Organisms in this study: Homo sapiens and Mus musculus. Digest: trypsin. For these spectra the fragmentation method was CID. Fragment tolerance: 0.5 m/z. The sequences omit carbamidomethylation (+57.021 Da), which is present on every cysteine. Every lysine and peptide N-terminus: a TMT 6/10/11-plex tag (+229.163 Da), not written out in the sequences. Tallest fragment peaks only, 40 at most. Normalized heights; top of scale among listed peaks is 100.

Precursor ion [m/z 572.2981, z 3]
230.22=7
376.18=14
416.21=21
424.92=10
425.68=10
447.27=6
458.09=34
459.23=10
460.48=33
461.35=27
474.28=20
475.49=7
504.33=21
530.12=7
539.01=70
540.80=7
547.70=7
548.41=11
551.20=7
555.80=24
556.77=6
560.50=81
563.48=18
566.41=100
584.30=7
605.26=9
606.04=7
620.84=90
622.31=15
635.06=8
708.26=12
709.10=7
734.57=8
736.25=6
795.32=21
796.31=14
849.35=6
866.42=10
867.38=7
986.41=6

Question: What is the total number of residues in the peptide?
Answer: Residue count: 15.

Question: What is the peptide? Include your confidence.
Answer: ASSSSSIASSYPVSR
ID confidence: 0.99

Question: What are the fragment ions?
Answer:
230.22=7 ?
376.18=14 ?
416.21=21 b7-H2O^2
424.92=10 ?
425.68=10 ?
447.27=6 a3
458.09=34 y4
459.23=10 y4 isotope
460.48=33 b8^2
461.35=27 ?
474.28=20 ?
475.49=7 ?
504.33=21 b9^2
530.12=7 ?
539.01=70 b10-H2O^2
540.80=7 ?
547.70=7 b10^2
548.41=11 ?
551.20=7 ?
555.80=24 ?
556.77=6 ?
560.50=81 ?
563.48=18 ?
566.41=100 parent-H2O^3
584.30=7 ?
605.26=9 ?
606.04=7 ?
620.84=90 y12^2
622.31=15 ?
635.06=8 ?
708.26=12 y6
709.10=7 y6 isotope
734.57=8 ?
736.25=6 b6
795.32=21 y7
796.31=14 y7 isotope
849.35=6 b7
866.42=10 y8
867.38=7 y8 isotope
986.41=6 ?

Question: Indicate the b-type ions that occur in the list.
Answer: b6, b7, b8, b9 and b10.

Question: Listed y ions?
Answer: y4, y6, y7, y8 and y12.

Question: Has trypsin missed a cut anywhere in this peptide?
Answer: None.